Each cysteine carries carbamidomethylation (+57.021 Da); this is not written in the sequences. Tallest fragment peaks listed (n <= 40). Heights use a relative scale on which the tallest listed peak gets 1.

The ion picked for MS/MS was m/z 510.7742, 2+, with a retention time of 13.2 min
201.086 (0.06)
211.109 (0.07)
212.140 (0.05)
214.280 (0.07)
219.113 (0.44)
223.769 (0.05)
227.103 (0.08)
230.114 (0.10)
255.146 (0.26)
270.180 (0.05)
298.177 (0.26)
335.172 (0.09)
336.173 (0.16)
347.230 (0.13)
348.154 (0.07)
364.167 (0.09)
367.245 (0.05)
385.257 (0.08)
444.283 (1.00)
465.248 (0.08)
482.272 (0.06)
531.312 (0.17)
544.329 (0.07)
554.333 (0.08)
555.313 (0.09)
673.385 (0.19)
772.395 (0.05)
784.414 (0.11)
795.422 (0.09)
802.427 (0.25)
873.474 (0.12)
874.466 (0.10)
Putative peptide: FAETQPK[Lactyl]K (85%); else FAETQPKK[Lactyl] (5%)
Same sequence; the site is what is uncertain.
Calculated monoisotopic mass: 1019.5288 Da | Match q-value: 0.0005 | Protein match: Elongation factor 1-gamma (EEF1G, P26641) | Protein positions: 221-228 | Stretches of unproven order: T4-Q5, K7-K8
Fragment matches, assuming the first: internal-AE at 201.086 | b2 at 219.113 | internal-TQ at 230.114 | internal-PK[Lactyl]-CO at 270.180 | internal-PK[Lactyl] at 298.177 | y2 at 347.230 | b3 at 348.154 | y3 at 444.283 | y4-H2O at 554.333 | y4-NH3 at 555.313 | y5 at 673.385 | y6-H2O at 784.414 | y6 at 802.427 | y7 at 873.474

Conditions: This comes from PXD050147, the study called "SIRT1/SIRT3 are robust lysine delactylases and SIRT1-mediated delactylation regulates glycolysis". Sample source (organism): Homo sapiens. Conditions of this sample: strain: HepG2; material: cells; health: hepatoblastoma; genotype: wild type; extract: lysine lactylation peptide enrichment (pan anti-Kla). The digesting enzyme was trypsin. Instrument = Q Exactive HF; fragmentation = HCD.